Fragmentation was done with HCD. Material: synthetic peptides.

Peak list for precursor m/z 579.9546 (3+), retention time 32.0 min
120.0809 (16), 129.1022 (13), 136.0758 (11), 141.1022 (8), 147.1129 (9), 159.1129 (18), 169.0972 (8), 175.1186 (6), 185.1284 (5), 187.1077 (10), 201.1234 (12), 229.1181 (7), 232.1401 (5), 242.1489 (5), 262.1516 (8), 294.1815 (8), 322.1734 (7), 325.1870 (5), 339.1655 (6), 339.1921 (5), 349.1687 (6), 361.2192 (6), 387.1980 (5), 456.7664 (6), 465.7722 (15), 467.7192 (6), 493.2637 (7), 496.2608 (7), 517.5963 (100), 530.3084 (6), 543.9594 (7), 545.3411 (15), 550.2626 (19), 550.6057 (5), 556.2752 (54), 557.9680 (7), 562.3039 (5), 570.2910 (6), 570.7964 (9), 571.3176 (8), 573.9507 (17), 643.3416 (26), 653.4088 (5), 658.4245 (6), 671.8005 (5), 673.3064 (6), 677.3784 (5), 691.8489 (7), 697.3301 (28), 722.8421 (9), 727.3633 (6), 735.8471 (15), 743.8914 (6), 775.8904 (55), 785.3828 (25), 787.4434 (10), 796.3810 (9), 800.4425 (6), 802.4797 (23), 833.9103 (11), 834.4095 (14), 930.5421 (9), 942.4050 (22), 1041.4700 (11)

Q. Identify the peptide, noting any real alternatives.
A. APVKYEEDEFHVFK
Estimated confidence: very high, 99%

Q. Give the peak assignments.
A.
- y1, 147.1129
- y2, 294.1815
- y4, 530.3084
- y5, 677.3784
- y5 2+, 339.1921
- y10 2+, 671.8005
- y11 2+, 735.8471
- y12 2+, 785.3828
- y13 2+, 833.9103
- y13 3+, 556.2752
- b2, 169.0972
- b11 2+, 673.3064
- b12 2+, 722.8421
- b13 2+, 796.3810
- y1-H2O, 129.1022
- a2, 141.1022
- p-H2O 3+, 573.9507
- Imm-F, 120.0809
- Imm-Y, 136.0758
- y13 2+ isotope, 834.4095